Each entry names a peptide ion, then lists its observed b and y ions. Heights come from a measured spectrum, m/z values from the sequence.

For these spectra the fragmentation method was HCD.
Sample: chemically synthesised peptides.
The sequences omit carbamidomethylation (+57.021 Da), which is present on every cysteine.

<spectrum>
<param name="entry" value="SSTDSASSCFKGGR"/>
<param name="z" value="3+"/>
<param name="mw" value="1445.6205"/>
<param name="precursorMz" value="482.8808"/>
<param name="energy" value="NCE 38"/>
<x>175.07 175.12 209.13 232.14 282.67 289.16 362.68 406.20 417.26 449.71 485.23 528.75 564.33 586.26 636.79 724.36 811.39 898.42 969.46 1056.49 1171.52</x>
<rel_int>51 32 2 8 4 83 29 43 63 80 41 46 77 24 3 55 74 100 24 23 4</rel_int>
<assignment>"b2" "y1" "y4(2+)" "y2" "y5(2+)" "y3" "y6(2+)" "y7(2+)" "y4" "y8(2+)" "y9(2+)" "y10(2+)" "y5" "y11(2+)" "y12(2+)" "y6" "y7" "y8" "y9" "y10" "y11"</assignment>
</spectrum>

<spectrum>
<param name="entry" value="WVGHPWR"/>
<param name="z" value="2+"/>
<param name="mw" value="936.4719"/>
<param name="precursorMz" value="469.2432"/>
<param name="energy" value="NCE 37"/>
<x>175.12 286.15 298.16 326.67 361.20 376.20 458.25 577.29 595.31 652.33 751.40</x>
<rel_int>82 4 9 3 5 3 100 2 11 81 23</rel_int>
<assignment>"y1" "b2" "y4(2+)" "y5(2+)" "y2" "y6(2+)" "y3" "b5" "y4" "y5" "y6"</assignment>
</spectrum>

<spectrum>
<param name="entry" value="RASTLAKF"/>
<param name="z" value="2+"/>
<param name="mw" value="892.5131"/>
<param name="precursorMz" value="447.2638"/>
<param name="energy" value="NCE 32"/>
<x>166.09 294.18 315.18 365.22 416.23 529.31 600.35 728.44</x>
<rel_int>11 15 1 2 16 45 100 11</rel_int>
<assignment>"y1" "y2" "b3" "y3" "b4" "b5" "b6" "b7"</assignment>
</spectrum>

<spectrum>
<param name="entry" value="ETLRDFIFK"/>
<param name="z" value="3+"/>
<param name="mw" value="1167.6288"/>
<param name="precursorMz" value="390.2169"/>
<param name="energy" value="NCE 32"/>
<x>147.11 204.14 294.18 308.16 407.27 413.23 469.78 520.30 554.33 615.31 669.36 762.38</x>
<rel_int>94 1 100 9 21 22 12 4 4 4 4 2</rel_int>
<assignment>"y1" "y3(2+)" "y2" "b5(2+)" "y3" "y6(2+)" "y7(2+)" "y8(2+)" "y4" "b5" "y5" "b6"</assignment>
</spectrum>

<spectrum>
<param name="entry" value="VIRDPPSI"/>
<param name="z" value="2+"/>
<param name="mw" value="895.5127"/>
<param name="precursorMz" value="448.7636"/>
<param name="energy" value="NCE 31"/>
<x>132.10 213.16 219.13 242.65 291.17 316.19 339.70 369.26 413.24 484.29 581.34 684.37 765.43 797.45</x>
<rel_int>36 4 3 38 27 15 9 11 13 100 96 36 62 18</rel_int>
<assignment>"y1" "b2" "y2" "b4(2+)" "b5(2+)" "y3" "b6(2+)" "b3" "y4" "b4" "b5" "y6" "b7" "y7"</assignment>
</spectrum>

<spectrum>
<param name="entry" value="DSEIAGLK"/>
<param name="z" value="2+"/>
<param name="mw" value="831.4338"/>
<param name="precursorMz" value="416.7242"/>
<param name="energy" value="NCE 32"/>
<x>147.11 203.07 251.17 260.20 317.22 332.11 359.21 388.26 445.19 501.34 630.38 717.41</x>
<rel_int>40 29 1 16 51 11 1 100 1 82 57 8</rel_int>
<assignment>"y1" "b2" "y5(2+)" "y2" "y3" "b3" "y7(2+)" "y4" "b4" "y5" "y6" "y7"</assignment>
</spectrum>

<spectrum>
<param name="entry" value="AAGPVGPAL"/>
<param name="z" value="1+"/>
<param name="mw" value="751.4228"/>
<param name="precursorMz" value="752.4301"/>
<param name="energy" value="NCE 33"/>
<x>143.08 200.10 203.14 297.16 300.19 357.21 396.22 453.25 456.28 550.30 553.33 610.36 621.34 681.39</x>
<rel_int>1 6 9 18 84 100 33 49 4 10 50 58 18 2</rel_int>
<assignment>"b2" "b3" "y2" "b4" "y3" "y4" "b5" "b6" "y5" "b7" "y6" "y7" "b8" "y8"</assignment>
</spectrum>

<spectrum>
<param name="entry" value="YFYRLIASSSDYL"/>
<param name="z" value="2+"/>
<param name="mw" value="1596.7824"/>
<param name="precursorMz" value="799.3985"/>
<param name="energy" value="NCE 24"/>
<x>132.10 295.17 311.14 410.19 497.22 507.77 551.29 584.26 630.30 652.32 671.29 733.85 742.33 743.39 855.41 856.47 927.51 1014.54 1101.57 1124.59 1188.60 1287.66 1303.63 1466.70</x>
<rel_int>5 49 9 4 4 2 2 7 6 41 10 13 17 9 3 65 56 31 15 2 14 9 100 10</rel_int>
<assignment>"y1" "y2" "b2" "y3" "y4" "b8(2+)" "b9(2+)" "y5" "b4" "b11(2+)" "y6" "b12(2+)" "y7" "b5" "y8" "b6" "b7" "b8" "b9" "y10" "b10" "y11" "b11" "b12"</assignment>
</spectrum>